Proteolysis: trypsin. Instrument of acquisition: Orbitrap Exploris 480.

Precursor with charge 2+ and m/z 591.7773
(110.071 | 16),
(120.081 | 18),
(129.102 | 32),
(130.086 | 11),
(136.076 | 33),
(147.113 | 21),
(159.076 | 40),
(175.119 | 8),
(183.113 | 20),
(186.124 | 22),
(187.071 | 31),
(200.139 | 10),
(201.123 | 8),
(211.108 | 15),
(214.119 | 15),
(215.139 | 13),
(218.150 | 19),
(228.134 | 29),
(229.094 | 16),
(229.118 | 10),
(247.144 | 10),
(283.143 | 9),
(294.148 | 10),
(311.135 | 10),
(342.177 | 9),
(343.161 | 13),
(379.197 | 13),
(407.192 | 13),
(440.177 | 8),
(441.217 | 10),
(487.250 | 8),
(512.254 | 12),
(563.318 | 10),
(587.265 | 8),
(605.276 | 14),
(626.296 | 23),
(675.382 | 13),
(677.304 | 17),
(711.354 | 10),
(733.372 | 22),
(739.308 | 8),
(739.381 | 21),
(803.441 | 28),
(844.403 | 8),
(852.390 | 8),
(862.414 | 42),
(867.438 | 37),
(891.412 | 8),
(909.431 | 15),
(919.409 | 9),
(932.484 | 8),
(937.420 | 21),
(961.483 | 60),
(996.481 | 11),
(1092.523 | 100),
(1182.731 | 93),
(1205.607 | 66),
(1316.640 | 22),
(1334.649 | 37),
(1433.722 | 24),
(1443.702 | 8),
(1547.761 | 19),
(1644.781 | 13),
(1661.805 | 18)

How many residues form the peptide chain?
11 amino acid residues.

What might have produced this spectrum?
DAEGALNAFM[Oxidation]K [secure, 99%]

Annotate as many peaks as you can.
120.081 imm(F), 129.102 y1-H2O, 130.086 y1-NH3, 147.113 y1, 159.076 a2, 187.071 b2, 294.148 y2, 441.217 y3, 512.254 y4, 626.296 y5, 675.382 y6-CH4SO, 739.381 y6, 803.441 y8-CH4SO, 867.438 y8, 932.484 y9-CH4SO, 996.481 y9
Probable co-eluting peptide: LNNVEIMVEKEEEAK (3+), giving 218.150 y2, 228.134 b2, 342.177 b3, 605.276 y5, 733.372 y6, 862.414 y7, 961.483 y8, 1092.523 y9, 1205.607 y10, 1334.649 y11, 1433.722 y12, 1547.761 y13, 1661.805 y14